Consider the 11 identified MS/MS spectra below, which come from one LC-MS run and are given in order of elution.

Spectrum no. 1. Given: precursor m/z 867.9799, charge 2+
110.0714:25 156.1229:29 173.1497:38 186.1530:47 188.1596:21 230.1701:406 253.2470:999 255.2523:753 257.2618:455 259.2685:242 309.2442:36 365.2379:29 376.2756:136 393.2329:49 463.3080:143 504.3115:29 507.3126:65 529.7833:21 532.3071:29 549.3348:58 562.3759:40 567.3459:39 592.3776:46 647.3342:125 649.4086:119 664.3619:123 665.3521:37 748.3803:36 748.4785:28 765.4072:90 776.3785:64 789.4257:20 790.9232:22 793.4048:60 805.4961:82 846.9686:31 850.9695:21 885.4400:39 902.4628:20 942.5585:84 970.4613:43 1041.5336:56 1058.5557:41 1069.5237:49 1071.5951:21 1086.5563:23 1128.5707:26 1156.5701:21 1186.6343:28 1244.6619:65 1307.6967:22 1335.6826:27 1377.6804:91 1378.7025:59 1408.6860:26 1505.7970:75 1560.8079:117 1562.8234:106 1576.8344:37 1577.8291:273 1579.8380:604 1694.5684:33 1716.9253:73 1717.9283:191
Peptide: (tmt)-YRDEHGVSVSK(tmt)
How sure: 0.99
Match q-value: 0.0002; Residues the ladder does not order: none
Fragment assignments: 110.0714: H immonium | 230.1701: cleaved tag | 365.2379: a1 | 376.2756: y1 | 393.2329: b1 | 463.3080: y2 | 532.3071: b2-NH3 | 549.3348: b2 | 562.3759: y3 | 647.3342: b3-NH3 | 649.4086: y4 | 664.3619: b3 | 748.4785: y5 | 765.4072: a4 | 776.3785: b4-NH3 | 793.4048: b4 | 805.4961: y6 | 942.5585: y7 | 970.4613: b6-NH3 | 1058.5557: a7 | 1069.5237: b7-NH3 | 1071.5951: y8 | 1086.5563: b7 | 1186.6343: y9

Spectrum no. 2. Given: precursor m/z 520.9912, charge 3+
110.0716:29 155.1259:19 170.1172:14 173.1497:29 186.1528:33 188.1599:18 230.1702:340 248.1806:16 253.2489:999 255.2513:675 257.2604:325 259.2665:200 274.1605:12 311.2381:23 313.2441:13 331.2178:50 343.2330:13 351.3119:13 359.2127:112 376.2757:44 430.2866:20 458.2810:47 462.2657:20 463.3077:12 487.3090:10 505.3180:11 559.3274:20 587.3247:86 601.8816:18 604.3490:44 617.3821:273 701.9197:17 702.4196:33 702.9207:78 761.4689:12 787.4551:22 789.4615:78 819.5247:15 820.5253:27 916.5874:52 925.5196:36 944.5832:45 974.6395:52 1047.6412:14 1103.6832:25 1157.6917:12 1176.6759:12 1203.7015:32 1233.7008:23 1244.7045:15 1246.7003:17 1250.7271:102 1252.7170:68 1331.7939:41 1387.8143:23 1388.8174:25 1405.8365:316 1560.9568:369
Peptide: (tmt)-EVEK(tmt)PGSK(tmt)
How sure: 0.99
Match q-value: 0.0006; Residues the ladder does not order: P5-G6
Fragment assignments: 230.1702: cleaved tag | 331.2178: a1 | 359.2127: b1 | 376.2757: y1 | 430.2866: a2 | 458.2810: b2 | 463.3077: y2 | 559.3274: a3 | 587.3247: b3 | 601.8816: y7 2+ | 617.3821: y4 | 916.5874: a4 | 944.5832: b4 | 974.6395: y5 | 1103.6832: y6 | 1560.9568: parent

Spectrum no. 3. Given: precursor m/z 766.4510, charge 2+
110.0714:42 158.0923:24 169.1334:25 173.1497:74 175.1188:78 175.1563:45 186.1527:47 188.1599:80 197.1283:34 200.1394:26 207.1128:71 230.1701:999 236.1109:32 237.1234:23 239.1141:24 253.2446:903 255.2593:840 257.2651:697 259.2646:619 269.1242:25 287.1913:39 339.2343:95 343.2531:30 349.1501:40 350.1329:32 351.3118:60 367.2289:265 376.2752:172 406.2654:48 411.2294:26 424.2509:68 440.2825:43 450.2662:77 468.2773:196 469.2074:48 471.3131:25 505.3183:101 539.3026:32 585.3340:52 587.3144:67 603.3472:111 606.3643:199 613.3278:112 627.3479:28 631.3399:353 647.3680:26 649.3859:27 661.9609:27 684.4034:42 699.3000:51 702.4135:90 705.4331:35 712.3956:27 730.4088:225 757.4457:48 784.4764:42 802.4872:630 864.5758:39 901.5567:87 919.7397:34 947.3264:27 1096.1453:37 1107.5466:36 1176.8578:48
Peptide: (tmt)-HTYVPVTEK(tmt)
How sure: 0.99
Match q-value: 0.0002; Residues the ladder does not order: none
Fragment assignments: 110.0714: H immonium | 230.1701: cleaved tag | 339.2343: a1 | 367.2289: b1 | 376.2752: y1 | 440.2825: a2 | 450.2662: b2-H2O | 468.2773: b2 | 505.3183: y2 | 603.3472: a3 | 606.3643: y3 | 613.3278: b3-H2O | 631.3399: b3 | 702.4135: a4 | 705.4331: y4 | 712.3956: b4-H2O | 730.4088: b4 | 757.4457: parent-H2O 2+ | 784.4764: y5-H2O | 802.4872: y5 | 901.5567: y6

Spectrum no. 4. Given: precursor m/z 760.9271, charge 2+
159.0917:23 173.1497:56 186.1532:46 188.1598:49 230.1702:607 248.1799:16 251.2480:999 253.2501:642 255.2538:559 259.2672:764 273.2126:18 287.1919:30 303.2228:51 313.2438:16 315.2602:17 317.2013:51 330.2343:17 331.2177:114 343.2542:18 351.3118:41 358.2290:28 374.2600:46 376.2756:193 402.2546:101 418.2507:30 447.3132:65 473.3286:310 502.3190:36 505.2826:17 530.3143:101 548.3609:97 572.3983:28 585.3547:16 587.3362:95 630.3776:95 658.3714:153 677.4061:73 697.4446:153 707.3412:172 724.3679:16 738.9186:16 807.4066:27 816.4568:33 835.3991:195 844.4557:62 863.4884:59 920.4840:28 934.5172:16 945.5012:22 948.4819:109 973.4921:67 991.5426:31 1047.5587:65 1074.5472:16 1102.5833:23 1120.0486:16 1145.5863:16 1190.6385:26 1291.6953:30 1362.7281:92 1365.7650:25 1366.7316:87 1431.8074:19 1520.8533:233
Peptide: (tmt)-TAQGAWETAK(tmt)
How sure: 0.99
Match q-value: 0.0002; Residues the ladder does not order: none
Fragment assignments: 159.0917: W immonium | 230.1702: cleaved tag | 303.2228: a1 | 331.2177: b1 | 374.2600: a2 | 376.2756: y1 | 402.2546: b2 | 447.3132: y2 | 502.3190: a3 | 530.3143: b3 | 548.3609: y3 | 587.3362: b4 | 630.3776: a5 | 658.3714: b5 | 677.4061: y4 | 816.4568: a6 | 844.4557: b6 | 863.4884: y5 | 934.5172: y6 | 945.5012: a7 | 973.4921: b7 | 991.5426: y7 | 1074.5472: b8 | 1102.5833: y8-NH3 | 1145.5863: b9 | 1190.6385: y9 | 1520.8533: parent

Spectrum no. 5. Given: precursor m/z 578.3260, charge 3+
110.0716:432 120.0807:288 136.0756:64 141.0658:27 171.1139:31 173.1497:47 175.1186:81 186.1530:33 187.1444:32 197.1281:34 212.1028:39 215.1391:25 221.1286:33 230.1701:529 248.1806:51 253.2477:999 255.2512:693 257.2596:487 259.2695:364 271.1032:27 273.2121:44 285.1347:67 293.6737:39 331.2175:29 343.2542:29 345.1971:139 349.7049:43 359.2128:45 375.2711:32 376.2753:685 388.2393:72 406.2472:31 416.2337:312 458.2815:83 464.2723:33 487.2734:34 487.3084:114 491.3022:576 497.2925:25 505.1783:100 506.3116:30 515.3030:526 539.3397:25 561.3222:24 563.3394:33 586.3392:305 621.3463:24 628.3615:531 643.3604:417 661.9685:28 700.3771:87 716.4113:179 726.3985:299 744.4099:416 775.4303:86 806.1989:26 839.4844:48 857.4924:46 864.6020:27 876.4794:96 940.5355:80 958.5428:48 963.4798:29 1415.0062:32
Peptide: (tmt)-DAVAGTITFHDK(tmt)
How sure: 0.99
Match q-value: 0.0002; Residues the ladder does not order: none
Fragment assignments: 110.0716: H immonium | 120.0807: F immonium | 171.1139: int. AV | 187.1444: int. TI-CO | 197.1281: int. TI-H2O | 215.1391: int. TI | 230.1701: cleaved tag | 285.1347: int. FH | 345.1971: b1 | 376.2753: y1 | 388.2393: a2 | 416.2337: b2 | 487.3084: a3 | 491.3022: y2 | 497.2925: b3-H2O | 515.3030: b3 | 586.3392: b4 | 628.3615: y3 | 643.3604: b5 | 716.4113: a6 | 726.3985: b6-H2O | 744.4099: b6 | 775.4303: y4 | 839.4844: b7-H2O | 857.4924: b7 | 876.4794: y5 | 940.5355: b8-H2O | 958.5428: b8

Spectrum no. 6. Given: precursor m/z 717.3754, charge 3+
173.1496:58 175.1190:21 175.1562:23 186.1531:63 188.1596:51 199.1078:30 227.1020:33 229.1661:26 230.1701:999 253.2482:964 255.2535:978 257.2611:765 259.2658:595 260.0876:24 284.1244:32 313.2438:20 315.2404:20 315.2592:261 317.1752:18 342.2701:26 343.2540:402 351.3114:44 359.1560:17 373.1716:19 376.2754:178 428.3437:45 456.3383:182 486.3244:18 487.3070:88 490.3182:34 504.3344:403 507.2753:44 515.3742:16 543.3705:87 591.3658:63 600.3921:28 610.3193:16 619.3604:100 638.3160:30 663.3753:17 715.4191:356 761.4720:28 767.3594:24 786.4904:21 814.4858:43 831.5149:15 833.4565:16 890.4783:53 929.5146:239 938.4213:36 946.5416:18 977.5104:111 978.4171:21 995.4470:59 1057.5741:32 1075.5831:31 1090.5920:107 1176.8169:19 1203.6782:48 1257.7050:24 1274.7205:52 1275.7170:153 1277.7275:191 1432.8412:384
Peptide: (tmt)-YNMENGGPAPEGITNK(tmt)
How sure: 0.90
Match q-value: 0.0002; Residues the ladder does not order: Y1-N2, N5-G6, P8-E11, G12-I13
Fragment assignments: 230.1701: cleaved tag | 376.2754: y1 | 490.3182: y2 | 507.2753: b2 | 591.3658: y3 | 610.3193: a3 | 638.3160: b3 | 761.4720: y5 | 767.3594: b4 | 938.4213: b6 | 978.4171: b7-NH3 | 995.4470: b7
Probably mixed in: (tmt)-LLSGDVDQK(tmt) (2+), giving 456.3383: b2 | 504.3344: y2 | 543.3705: b3 | 600.3921: b4 | 619.3604: y3 | 715.4191: b5 | 814.4858: b6 | 833.4565: y5 | 890.4783: y6 | 929.5146: b7 | 977.5104: y7 | 1057.5741: b8 | 1090.5920: y8

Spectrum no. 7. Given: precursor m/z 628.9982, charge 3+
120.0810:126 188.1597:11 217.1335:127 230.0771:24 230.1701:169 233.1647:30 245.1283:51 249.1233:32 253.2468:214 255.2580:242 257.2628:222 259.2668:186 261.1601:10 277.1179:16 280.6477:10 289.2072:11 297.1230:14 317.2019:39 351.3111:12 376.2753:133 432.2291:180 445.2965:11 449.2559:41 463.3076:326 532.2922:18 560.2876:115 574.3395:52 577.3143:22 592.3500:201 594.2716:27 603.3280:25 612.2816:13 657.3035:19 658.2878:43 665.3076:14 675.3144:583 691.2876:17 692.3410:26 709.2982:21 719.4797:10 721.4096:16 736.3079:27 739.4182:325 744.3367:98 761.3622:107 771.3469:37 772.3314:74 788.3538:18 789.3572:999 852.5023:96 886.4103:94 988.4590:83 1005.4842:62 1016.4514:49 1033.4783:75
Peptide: (tmt)-SDQDNPFIFESK(tmt)
How sure: 0.99
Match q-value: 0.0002; Residues the ladder does not order: none
Fragment assignments: 120.0810: F immonium | 217.1335: int. PF-CO | 230.0771: int. DN | 230.1701: cleaved tag | 233.1647: int. FI-CO | 245.1283: int. PF | 249.1233: int. FE-CO | 261.1601: int. FI | 277.1179: int. FE | 289.2072: a1 | 317.2019: b1 | 376.2753: y1 | 432.2291: b2 | 445.2965: y2-H2O | 463.3076: y2 | 532.2922: a3 | 560.2876: b3 | 574.3395: y3-H2O | 592.3500: y3 | 657.3035: b4-H2O | 658.2878: b4-NH3 | 675.3144: b4 | 721.4096: y4-H2O | 739.4182: y4 | 761.3622: a5 | 771.3469: b5-H2O | 772.3314: b5-NH3 | 789.3572: b5 | 852.5023: y5 | 886.4103: b6 | 1005.4842: a7 | 1016.4514: b7-NH3 | 1033.4783: b7

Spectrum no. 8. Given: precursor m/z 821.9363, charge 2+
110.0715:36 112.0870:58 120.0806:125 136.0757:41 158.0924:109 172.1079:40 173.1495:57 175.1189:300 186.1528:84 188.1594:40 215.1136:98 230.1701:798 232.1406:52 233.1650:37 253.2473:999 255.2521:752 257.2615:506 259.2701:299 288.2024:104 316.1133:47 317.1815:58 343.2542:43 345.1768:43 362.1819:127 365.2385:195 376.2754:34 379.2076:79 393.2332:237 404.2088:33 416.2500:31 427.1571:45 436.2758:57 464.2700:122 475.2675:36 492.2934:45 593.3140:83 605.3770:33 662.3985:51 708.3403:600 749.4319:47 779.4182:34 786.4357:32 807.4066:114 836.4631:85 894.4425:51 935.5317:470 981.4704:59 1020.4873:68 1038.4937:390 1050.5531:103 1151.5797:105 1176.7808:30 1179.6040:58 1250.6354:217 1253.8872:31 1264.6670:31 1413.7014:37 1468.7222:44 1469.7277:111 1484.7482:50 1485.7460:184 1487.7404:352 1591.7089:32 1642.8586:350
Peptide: (tmt)-YAEDVSSGIIFGR
How sure: 0.99
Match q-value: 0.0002; Residues the ladder does not order: none
Fragment assignments: 112.0870: R-NH3 immonium | 120.0806: F immonium | 136.0757: Y immonium | 158.0924: y1-NH3 | 175.1189: y1 | 215.1136: y2-NH3 | 230.1701: cleaved tag | 232.1406: y2 | 316.1133: int. AED | 345.1768: int. SSGI | 362.1819: y3-NH3 | 365.2385: a1 | 379.2076: y3 | 393.2332: b1 | 436.2758: a2 | 464.2700: b2 | 475.2675: y4-NH3 | 492.2934: y4 | 593.3140: b3 | 605.3770: y5 | 662.3985: y6 | 708.3403: b4 | 749.4319: y7 | 779.4182: a5 | 807.4066: b5 | 836.4631: y8 | 894.4425: b6 | 935.5317: y9 | 981.4704: b7 | 1020.4873: b8-H2O | 1038.4937: b8 | 1050.5531: y10 | 1151.5797: b9 | 1179.6040: y11 | 1250.6354: y12 | 1264.6670: b10 | 1642.8586: parent

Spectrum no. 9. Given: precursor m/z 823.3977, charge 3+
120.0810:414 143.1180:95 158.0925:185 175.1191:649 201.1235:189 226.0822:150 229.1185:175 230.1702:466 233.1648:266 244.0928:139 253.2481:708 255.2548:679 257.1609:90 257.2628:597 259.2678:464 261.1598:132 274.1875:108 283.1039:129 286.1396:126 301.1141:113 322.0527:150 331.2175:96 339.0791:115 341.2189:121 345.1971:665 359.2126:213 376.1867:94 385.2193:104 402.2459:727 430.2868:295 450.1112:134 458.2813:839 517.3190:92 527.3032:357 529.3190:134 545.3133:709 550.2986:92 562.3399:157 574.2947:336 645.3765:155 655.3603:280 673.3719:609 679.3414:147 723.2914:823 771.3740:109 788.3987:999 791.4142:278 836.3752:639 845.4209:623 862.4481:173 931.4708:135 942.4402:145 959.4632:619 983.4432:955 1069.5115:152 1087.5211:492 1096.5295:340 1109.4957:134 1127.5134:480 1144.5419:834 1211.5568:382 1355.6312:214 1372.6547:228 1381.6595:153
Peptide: [+229.1629]-DLSQDGNQGLDIFIC[+45.9877]GDQVR
How sure: 0.90
Fragment assignments: 120.0810: F immonium | 158.0925: y1-NH3 | 175.1191: y1 | 201.1235: int. LS | 229.1185: int. LD | 230.1702: cleaved tag | 233.1648: int. IF-CO | 244.0928: int. QD | 257.1609: y2-NH3 | 261.1598: int. IF | 274.1875: y2 | 286.1396: int. GLD | 301.1141: int. QDG | 322.0527: int. C[+45.9877]GD | 345.1971: b1 | 376.1867: int. DIF | 385.2193: y3-NH3 | 402.2459: y3 | 430.2868: a2 | 450.1112: int. C[+45.9877]GDQ | 458.2813: b2 | 517.3190: a3 | 527.3032: b3-H2O | 545.3133: b3 | 574.2947: y5 | 645.3765: a4 | 655.3603: b4-H2O | 673.3719: b4 | 723.2914: y6 | 771.3740: b5-NH3 | 788.3987: b5 | 836.3752: y7 | 845.4209: b6 | 931.4708: a7 | 942.4402: b7-NH3 | 959.4632: b7 | 983.4432: y8 | 1069.5115: b8-H2O | 1087.5211: b8 | 1096.5295: y9 | 1127.5134: b9-NH3 | 1144.5419: b9 | 1211.5568: y10 | 1355.6312: b11-NH3 | 1372.6547: b11 | 1381.6595: y12

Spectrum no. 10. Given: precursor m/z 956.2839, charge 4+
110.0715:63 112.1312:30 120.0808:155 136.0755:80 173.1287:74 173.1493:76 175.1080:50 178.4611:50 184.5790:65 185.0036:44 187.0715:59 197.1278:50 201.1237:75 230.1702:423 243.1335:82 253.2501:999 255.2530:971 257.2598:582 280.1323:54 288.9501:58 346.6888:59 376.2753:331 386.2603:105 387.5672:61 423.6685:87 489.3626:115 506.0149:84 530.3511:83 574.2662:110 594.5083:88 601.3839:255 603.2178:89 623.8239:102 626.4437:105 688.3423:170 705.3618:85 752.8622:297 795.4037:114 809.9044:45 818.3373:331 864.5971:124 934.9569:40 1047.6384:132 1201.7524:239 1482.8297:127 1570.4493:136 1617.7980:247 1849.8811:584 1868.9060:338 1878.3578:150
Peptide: (tmt)-NDDEDAK(tmt)EELYSLVTVVEIPK(tmt)EELK(tmt)
How sure: 0.90
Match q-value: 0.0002; Residues the ladder does not order: N1-D3, E4-D5, A6-K7, Y11-I19, P20-E23
Fragment assignments: 136.0755: Y immonium | 230.1702: cleaved tag | 376.2753: y1 | 489.3626: y2 | 574.2662: b3 | 601.3839: y6 2+ | 623.8239: b7 2+ | 688.3423: b8 2+ | 752.8622: b9 2+ | 818.3373: b5 | 1201.7524: y6 | 1617.7980: b10 | 1849.8811: b12-H2O

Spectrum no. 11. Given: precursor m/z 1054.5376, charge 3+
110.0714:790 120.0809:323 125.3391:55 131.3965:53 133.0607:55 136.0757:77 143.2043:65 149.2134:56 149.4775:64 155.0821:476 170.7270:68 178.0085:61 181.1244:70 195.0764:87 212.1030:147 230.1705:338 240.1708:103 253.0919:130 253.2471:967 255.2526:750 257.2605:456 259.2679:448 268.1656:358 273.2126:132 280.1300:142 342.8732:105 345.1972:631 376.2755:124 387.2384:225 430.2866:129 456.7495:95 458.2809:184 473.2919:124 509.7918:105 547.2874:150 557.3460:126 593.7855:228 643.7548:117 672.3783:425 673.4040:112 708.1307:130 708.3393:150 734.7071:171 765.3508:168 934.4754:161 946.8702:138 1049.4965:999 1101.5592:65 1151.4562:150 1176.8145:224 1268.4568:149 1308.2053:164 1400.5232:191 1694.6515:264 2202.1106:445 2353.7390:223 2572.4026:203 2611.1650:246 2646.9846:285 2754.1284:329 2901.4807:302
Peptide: (tmt)-DIVDFDDHLDDISK(tmt)DWLNPGLFN
How sure: 0.99
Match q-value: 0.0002; Residues the ladder does not order: F5-D6, L9-D11, I12-D15, W16-N18, P19-L21
Fragment assignments: 110.0714: H immonium | 120.0809: F immonium | 133.0607: y1 | 230.1705: cleaved tag | 268.1656: int. PGL | 280.1300: y2 | 345.1972: b1 | 430.2866: a2 | 458.2809: b2 | 547.2874: y5 | 557.3460: b3 | 593.7855: b8 2+ | 672.3783: b4 | 673.4040: int. DISK(tmt) | 765.3508: b11 2+ | 934.4754: b6 | 1049.4965: b7 | 1101.5592: b15 2+ | 2202.1106: b15

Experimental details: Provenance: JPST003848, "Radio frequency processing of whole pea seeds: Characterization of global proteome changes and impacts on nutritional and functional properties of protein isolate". The sample material stems from Lathyrus oleraceus subsp. oleraceus. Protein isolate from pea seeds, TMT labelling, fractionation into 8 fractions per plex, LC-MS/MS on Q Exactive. Sample details: material: seed protein isolate. Digestion was done with trypsin. The instrument was Q Exactive.